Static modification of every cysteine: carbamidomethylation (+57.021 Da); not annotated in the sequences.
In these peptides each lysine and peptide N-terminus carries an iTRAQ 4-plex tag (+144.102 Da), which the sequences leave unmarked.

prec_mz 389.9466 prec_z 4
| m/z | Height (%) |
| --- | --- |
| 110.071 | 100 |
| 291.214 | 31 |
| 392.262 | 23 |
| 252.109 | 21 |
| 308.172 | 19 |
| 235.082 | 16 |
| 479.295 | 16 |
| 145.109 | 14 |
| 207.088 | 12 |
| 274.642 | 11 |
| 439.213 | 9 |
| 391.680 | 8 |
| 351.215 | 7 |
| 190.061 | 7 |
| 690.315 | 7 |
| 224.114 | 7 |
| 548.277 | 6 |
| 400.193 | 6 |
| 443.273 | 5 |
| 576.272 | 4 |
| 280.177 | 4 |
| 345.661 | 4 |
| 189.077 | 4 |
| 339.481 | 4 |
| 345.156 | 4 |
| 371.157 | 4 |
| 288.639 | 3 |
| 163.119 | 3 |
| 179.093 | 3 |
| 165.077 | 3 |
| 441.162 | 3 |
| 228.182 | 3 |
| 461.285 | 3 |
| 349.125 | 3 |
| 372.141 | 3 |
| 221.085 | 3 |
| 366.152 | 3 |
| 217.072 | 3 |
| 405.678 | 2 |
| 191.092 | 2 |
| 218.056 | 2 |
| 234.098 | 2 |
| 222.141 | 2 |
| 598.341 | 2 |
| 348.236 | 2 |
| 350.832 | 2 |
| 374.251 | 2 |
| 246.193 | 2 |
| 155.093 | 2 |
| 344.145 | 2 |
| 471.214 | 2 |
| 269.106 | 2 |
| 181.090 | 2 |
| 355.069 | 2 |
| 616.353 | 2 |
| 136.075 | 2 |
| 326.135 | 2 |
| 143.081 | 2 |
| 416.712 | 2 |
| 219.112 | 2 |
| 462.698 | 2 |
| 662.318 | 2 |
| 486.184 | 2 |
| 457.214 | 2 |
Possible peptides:
  YMHNHNHSTK (prob. 0.99)
PTMs: only the fixed ones
Formula: C61[13C]6H101N21[15N]2O18S
Theoretical neutral mass: 1555.7558 Da
Error: +1.0 ppm
Cleavages seen: 8 of 9
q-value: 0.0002
Source protein: Acyl-coenzyme A thioesterase 9, mitochondrial (Acot9, Q9R0X4)
Precursor neutral mass: 1555.757 Da
Specificity: one end was not made by the enzyme
Residues whose order the peaks leave open: H5-N6
Annotation: 110.071: imm. H, 136.075: imm. Y, 145.109: cleaved tag, 224.114: HN-28 internal, 252.109: HN internal, 269.106: MH internal, 280.177: a1, 288.639: b3(2+), 291.214: y1, 308.172: b1, 345.661: b4(2+), 366.152: NHN internal, 374.251: y2-18, 392.262: y2, 405.678: b5-17(2+), 439.213: b2, 461.285: y3-18, 462.698: b6-17(2+), 471.214: b6(2+), 479.295: y3, 548.277: a3, 576.272: b3, 598.341: y4-18, 616.353: y4, 662.318: a4, 690.315: b4

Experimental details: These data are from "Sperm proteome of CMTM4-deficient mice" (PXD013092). Sample origin: Mus musculus. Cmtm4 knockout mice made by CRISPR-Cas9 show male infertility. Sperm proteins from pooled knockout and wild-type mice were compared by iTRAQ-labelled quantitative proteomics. Pooled sperm proteins reduced with DTT, alkylated with iodoacetamide, trypsin digested overnight, iTRAQ labelled; analysed on a Q Exactive. The proteins underwent trypsin digestion. Instrument for these spectra: Q Exactive.